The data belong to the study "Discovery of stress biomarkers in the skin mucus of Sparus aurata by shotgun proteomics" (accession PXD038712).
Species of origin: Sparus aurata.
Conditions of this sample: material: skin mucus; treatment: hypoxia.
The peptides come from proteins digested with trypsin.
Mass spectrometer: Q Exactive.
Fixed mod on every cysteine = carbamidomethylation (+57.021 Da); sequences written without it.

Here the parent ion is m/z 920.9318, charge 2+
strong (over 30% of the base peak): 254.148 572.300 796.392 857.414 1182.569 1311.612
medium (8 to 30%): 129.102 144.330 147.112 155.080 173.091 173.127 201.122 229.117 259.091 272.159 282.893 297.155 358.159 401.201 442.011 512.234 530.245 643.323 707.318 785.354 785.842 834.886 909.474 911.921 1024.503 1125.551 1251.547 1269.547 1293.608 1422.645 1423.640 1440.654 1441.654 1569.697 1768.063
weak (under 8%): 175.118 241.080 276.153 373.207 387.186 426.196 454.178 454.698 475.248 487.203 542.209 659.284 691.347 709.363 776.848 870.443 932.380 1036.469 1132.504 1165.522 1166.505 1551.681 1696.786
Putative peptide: ATVEEEGTDISHPAQEK
Certainty: 99%
PTMs: none
Molecular formula: C76H121N21O32
Matched intensity: 81%
Cleavages seen: 14 of 16
Measured neutral mass: 1839.849 Da
Order not fixed by the main ion series: A1-T2, A14-Q15
Peak identities: 572.300 is y5, 1182.569 is y11, 254.148 is b3-H2O, 1311.612 is y12, 796.392 is y7, 229.117 is int. VE, 1441.654 is y13 isotope, 1024.503 is y9, 1440.654 is y13, 909.474 is y8, 401.201 is b4, 1569.697 is y14, 834.886 is y15++, 201.122 is int. TV, 259.091 is int. EE, 1125.551 is y10, 1251.547 is b12-H2O, 1423.640 is y13-NH3, 1422.645 is y13-H2O, 911.921 is precursor-H2O++, 173.091 is b2, 147.112 is y1, 358.159 is int. VEE, 272.159 is b3, 512.234 is b5-H2O, 173.127 is int. TV-CO, 1293.608 is y12-H2O, 129.102 is y1-H2O, 530.245 is b5, 1269.547 is b12, 297.155 is int. PAQ, 155.080 is b2-H2O, 785.354 is y14++, 709.363 is y6, 475.248 is y4, 932.380 is b9, 691.347 is y6-H2O, 373.207 is a4, 487.203 is int. VEEE, 276.153 is y2, 1551.681 is y14-H2O, 426.196 is int. PAQE, 387.186 is y3-NH3, 241.080 is int. EE-H2O, 1132.504 is b11, 659.284 is b6